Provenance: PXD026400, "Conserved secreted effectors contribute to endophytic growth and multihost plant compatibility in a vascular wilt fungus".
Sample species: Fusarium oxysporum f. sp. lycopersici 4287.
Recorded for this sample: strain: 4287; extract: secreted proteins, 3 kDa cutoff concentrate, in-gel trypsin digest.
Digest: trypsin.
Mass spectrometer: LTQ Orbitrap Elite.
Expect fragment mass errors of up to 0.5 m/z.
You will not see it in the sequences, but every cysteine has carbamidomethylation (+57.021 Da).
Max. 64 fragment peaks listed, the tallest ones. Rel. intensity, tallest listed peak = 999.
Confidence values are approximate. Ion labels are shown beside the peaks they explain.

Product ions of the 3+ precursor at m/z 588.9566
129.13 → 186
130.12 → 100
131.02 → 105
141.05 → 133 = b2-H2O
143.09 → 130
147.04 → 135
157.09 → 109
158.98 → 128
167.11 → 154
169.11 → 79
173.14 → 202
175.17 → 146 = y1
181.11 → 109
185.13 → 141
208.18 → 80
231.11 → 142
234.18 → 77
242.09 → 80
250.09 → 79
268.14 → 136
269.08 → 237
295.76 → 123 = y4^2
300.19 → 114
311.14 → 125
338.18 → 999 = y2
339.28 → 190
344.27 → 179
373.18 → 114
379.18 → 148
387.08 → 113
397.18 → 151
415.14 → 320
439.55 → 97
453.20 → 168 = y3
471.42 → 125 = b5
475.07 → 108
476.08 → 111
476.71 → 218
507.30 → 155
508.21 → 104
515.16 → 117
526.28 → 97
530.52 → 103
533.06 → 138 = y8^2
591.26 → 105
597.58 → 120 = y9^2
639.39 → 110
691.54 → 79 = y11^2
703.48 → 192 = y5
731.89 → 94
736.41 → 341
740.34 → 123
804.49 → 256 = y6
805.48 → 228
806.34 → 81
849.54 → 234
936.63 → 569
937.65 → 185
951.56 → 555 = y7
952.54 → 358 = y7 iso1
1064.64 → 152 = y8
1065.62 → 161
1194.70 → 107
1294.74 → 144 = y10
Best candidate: ASQPSTEIFTLHDYR (0.99)
Modifications: none
Molecular formula: C78H117N21O26
Mass error: +0.1 ppm
Bond coverage: 11 of 14
Protein match: Alkaline phosphatase (FOXG_02340, A0A0J9UEK4)
Position in protein: 243-257
Species: Fusarium oxysporum
Neutral mass: 1763.848 Da
Stretches of unproven order: A1-P4